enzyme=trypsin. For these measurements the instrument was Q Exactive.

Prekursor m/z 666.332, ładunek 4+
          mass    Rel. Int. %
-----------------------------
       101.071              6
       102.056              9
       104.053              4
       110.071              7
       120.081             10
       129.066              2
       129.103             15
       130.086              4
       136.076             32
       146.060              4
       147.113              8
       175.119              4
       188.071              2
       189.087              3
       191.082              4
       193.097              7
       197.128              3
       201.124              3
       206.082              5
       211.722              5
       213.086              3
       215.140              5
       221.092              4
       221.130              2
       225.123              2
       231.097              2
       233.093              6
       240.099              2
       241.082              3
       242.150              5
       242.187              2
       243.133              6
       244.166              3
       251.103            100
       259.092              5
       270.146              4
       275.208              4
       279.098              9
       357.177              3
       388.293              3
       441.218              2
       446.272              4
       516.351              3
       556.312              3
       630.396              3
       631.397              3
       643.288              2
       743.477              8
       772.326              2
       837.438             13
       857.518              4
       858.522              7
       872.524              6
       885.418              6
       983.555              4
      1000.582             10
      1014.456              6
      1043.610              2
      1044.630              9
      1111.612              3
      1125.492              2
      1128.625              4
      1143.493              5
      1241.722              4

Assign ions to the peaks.
m/z 101.071: imm. Q
m/z 102.056: imm. E
m/z 110.071: imm. H
m/z 120.081: imm. F
m/z 129.103: y1-H2O
m/z 130.086: y1-NH3
m/z 136.076: imm. Y
m/z 147.113: y1
m/z 213.086: internal ET-H2O
m/z 215.140: internal EI-CO
m/z 225.123: internal EI-H2O
m/z 231.097: internal ET
m/z 241.082: internal EE-H2O
m/z 242.150: internal LQ
m/z 242.187: internal LK
m/z 243.133: internal EI
m/z 251.103: a2
m/z 259.092: internal EE
m/z 275.208: y2
m/z 279.098: b2
m/z 357.177: internal ENL
m/z 388.293: y3
m/z 516.351: y4
m/z 556.312: y9-NH3(2+)
m/z 743.477: y6
m/z 872.524: y7
m/z 983.555: y8-NH3
m/z 1000.582: y8
m/z 1111.612: y9-NH3
m/z 1128.625: y9
m/z 1241.722: y10

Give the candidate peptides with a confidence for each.
DYETFHQEIEELQQENLQLKK
Estimated probability: 0.99